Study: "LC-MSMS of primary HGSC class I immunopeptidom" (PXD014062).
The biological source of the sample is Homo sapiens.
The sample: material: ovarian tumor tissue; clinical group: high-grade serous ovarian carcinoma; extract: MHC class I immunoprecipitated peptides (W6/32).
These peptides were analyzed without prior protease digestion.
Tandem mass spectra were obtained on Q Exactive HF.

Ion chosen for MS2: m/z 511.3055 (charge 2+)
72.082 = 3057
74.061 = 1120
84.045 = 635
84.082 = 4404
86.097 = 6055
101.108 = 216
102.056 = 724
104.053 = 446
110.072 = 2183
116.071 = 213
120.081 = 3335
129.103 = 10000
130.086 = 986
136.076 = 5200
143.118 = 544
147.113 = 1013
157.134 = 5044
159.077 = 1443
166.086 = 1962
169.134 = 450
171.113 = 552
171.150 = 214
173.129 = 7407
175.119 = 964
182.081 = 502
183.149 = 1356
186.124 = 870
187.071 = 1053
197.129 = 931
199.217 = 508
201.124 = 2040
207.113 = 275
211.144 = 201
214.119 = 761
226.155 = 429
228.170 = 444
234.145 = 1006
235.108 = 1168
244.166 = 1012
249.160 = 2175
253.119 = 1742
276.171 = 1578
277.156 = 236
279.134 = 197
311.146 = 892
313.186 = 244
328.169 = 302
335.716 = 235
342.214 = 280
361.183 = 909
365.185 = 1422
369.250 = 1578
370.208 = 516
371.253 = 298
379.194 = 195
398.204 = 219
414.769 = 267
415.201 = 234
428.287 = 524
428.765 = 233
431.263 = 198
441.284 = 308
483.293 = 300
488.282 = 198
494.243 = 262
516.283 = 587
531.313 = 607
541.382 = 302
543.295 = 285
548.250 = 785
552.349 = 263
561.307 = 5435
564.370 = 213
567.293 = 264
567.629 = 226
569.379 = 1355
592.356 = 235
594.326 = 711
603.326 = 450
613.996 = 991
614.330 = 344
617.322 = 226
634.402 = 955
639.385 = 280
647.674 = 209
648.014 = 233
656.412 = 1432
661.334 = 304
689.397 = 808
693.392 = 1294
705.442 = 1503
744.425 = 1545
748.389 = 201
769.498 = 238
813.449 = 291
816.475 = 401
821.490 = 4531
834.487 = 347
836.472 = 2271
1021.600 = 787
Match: TVKVKNVSF (confidence 99%)
Mods: none
Formula: C47H80N12O13
Error: -0.3 ppm
Intensity explained: 30%
Protein: Protein phosphatase 1 regulatory subunit 3C (PPP1R3C, Q9UQK1)
Location: 172-180
Organism: Homo sapiens
Stretches of unproven order: T1-V2, K5-N6
Fragment assignments: 166.086 is y1 | 253.119 is y2 | 594.326 is y5 | 693.392 is y6 | 821.490 is y7 | 201.124 is b2 | 428.287 is b4 | 335.716 is b6^2+ | 769.498 is b7 | 428.765 is b8^2+ | 235.108 is y2-H2O | 74.061 is a1 | 173.129 is a2 | 1021.600 is precursor | 342.214 is internal VKN | 441.284 is internal VKNV | 72.082 is imm. V | 84.082 is imm. K-NH3 | 101.108 is imm. K | 120.081 is imm. F